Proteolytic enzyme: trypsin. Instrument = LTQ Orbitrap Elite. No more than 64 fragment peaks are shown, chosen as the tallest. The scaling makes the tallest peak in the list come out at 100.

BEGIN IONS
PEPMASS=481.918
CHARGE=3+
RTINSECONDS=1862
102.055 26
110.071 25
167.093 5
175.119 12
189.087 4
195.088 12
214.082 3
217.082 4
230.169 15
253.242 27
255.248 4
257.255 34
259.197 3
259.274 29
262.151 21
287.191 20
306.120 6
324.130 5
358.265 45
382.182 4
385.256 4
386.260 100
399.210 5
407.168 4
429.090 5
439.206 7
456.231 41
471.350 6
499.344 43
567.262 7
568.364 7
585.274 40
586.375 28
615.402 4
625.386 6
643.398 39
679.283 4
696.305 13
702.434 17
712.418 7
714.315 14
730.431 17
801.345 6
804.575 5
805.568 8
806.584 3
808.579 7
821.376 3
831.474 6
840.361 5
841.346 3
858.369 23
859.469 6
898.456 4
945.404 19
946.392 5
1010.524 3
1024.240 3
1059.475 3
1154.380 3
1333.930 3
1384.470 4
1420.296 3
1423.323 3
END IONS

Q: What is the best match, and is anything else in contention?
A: [+229.1629]-GVISGSEEGHSR - 99%

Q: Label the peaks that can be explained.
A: 175.119 y1; 262.151 y2; 399.210 y3; 456.231 y4; 585.274 y5; 714.315 y6; 801.345 y7; 858.369 y8; 945.404 y9; 287.191 b1; 386.260 b2; 499.344 b3; 586.375 b4; 643.398 b5; 730.431 b6; 859.469 b7; 382.182 y3-NH3; 439.206 y4-NH3; 567.262 y5-H2O; 696.305 y6-H2O; 840.361 y8-H2O; 841.346 y8-NH3; 568.364 b4-H2O; 625.386 b5-H2O; 712.418 b6-H2O; 259.197 a1; 358.265 a2; 471.350 a3; 615.402 a5; 702.434 a6; 831.474 a7; 167.093 internal GH-CO; 189.087 internal SE-CO; 195.088 internal GH; 217.082 internal SE; 306.120 internal EGH-H2O; 324.130 internal EGH; 102.055 Imm-E; 110.071 Imm-H; 230.169 intact tag

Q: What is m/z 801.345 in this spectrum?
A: m/z 801.345 is identified as y7, representing the last 7 residues (SEEGHSR), charge 1+.

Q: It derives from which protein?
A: non-specific protein-tyrosine kinase (MGAL_10B044304, A0A8B6BS95), residues 1050 to 1061.

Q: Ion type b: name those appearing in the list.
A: b1, b2, b3, b4, b5, b6 and b7.

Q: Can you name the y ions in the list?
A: y1, y2, y3, y4, y5, y6, y7, y8 and y9.